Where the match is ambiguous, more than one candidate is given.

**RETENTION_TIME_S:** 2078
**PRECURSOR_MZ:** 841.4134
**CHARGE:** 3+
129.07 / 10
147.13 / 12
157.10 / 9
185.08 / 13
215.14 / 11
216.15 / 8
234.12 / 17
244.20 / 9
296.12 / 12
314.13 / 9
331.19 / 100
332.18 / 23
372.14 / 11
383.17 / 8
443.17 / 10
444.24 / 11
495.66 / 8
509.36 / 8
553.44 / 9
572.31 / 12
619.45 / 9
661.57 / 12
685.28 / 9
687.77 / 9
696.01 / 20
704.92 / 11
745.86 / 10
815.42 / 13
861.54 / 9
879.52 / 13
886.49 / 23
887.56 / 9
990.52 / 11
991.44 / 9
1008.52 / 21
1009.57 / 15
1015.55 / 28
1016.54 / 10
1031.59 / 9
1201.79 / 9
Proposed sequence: ELEKHEIEPSESVEADQQIPSK
Estimated confidence: 0.99
PTMs: none
Formula: C107H172N28O42
Peak annotations: y(1) = 147.13; y(2) = 234.12; y(3) = 331.19; y(4) = 444.24; y(5) = 572.31; y(7) = 815.42; y(8) = 886.49; y(9) = 1015.55; b(3) = 372.14; b(8) = 1008.52; b(9)(2+) = 553.44; b(11)(2+) = 661.57; b(12)(2+) = 704.92; y(1)-H2O = 129.07; y(3)-NH3 = 314.13; b(8)-H2O = 990.52; b(12)-H2O(2+) = 696.01; a(2) = 215.14; b(13)-NH3(2+) or b(13)-H2O(2+) = 745.86; y(8) M+1 = 887.56; b(8) M+1 = 1009.57; y(9) M+1 = 1016.54

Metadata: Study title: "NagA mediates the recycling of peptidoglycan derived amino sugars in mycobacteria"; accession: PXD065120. Species of origin: Mycolicibacterium smegmatis. Sample conditions: material: whole cells; medium: Middlebrook 7H9; time: mid-exponential phase (OD600 0.8); genotype: wild type. The digest was prepared with trypsin. Spectra from Orbitrap Fusion. Fragment masses are of low resolution, good to about 0.5 m/z.